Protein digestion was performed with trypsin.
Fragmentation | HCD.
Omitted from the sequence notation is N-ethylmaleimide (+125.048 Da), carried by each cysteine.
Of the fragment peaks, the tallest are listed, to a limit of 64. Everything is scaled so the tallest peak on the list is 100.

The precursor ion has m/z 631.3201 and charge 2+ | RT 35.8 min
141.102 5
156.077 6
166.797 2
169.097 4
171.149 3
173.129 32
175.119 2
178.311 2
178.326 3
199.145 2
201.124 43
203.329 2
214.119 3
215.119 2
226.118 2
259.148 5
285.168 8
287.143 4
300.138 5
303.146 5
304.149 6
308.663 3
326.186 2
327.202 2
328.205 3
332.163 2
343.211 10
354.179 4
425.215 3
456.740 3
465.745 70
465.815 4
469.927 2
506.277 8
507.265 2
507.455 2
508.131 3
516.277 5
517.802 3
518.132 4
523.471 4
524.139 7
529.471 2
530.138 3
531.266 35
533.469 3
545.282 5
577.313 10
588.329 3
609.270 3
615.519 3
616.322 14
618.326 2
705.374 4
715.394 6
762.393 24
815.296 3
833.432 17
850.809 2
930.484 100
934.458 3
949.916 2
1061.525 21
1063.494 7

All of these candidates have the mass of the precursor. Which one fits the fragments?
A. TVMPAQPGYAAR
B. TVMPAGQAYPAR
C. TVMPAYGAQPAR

Candidate B.

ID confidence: 0.99
Assignments:
| m/z | ion |
|---|---|
| 141.102 | int(PA-CO) |
| 169.097 | int(PA) |
| 173.129 | a2 |
| 175.119 | y1 |
| 201.124 | b2 |
| 226.118 | int(PAG) |
| 300.138 | int(MPA) |
| 326.186 | y3-NH3 |
| 332.163 | b3 |
| 343.211 | y3 |
| 354.179 | int(PAGQ) |
| 425.215 | int(PAGQA) |
| 465.745 | y9++ |
| 506.277 | y4 |
| 531.266 | y10++ |
| 577.313 | y5 |
| 705.374 | y6 |
| 762.393 | y7 |
| 833.432 | y8 |
| 930.484 | y9 |
| 1061.525 | y10 |